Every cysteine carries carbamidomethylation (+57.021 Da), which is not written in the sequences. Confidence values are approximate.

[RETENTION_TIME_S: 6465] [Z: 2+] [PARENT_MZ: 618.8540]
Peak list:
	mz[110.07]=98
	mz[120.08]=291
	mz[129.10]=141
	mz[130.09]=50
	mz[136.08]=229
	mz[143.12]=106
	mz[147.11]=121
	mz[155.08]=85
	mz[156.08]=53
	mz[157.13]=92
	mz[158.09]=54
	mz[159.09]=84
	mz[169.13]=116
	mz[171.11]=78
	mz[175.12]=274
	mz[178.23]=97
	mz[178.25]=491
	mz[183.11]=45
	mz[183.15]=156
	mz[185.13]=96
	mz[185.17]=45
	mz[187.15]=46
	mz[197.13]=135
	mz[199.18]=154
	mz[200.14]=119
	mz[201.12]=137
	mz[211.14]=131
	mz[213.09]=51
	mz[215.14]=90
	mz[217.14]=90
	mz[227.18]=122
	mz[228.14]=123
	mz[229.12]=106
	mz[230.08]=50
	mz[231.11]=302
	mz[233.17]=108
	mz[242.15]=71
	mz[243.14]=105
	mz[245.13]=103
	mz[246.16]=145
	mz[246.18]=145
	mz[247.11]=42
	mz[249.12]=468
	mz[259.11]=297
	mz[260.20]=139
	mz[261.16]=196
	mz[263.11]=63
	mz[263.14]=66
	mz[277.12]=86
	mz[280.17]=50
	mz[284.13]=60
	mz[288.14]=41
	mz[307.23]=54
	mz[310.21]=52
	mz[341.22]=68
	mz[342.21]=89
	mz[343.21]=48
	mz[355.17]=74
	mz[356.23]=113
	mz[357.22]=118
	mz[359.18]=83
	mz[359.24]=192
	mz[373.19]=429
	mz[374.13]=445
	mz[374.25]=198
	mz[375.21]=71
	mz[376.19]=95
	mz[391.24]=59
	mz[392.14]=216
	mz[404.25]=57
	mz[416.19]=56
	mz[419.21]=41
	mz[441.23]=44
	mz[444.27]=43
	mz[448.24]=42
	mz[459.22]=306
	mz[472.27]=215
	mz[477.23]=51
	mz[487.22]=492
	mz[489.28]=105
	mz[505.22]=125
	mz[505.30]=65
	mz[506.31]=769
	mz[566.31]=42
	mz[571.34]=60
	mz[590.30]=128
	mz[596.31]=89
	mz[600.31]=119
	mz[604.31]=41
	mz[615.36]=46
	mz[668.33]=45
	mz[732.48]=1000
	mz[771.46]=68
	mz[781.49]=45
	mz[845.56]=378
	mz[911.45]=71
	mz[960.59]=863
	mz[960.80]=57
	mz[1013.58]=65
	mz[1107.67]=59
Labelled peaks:
ion	m/z
y1+ +R	175.12
y2+ +A	246.16
y3+ +L	359.24
y4+ +F	506.31
y6+ +LL	732.48
y7+ +L	845.56
y8+ +D	960.59
y9+ +F	1107.67
b2+ +EF	277.12
b3+ +D	392.14
b4+ +L	505.22
y1-NH3+	158.09
y4-NH3+	489.28
b2-H2O+	259.11
b3-H2O+	374.13
b4-H2O+	487.22
b5-H2O+	600.31
a2+	249.12
a4+	477.23
int LA-CO	157.13
int LA	185.13
int LL-CO	199.18
int DL-CO	201.12
int LL	227.18
int DL	229.12
int LF-CO	233.17
int LF	261.16
int FD	263.11
int LLF	374.25
F immonium	120.08
First choice: EFDLLLFLAR
Estimated probability: 99%
Alternative assignments: -
Modifications: none
Error: +1.6 ppm
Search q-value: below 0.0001
Measured neutral mass: 1235.693 Da

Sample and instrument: The sample analysed here came from Moorella thermoacetica ATCC 39073. Sample conditions: strain: ATCC 39073. enzyme=trypsin. Data were collected with HCD fragmentation on Orbitrap Fusion Lumos.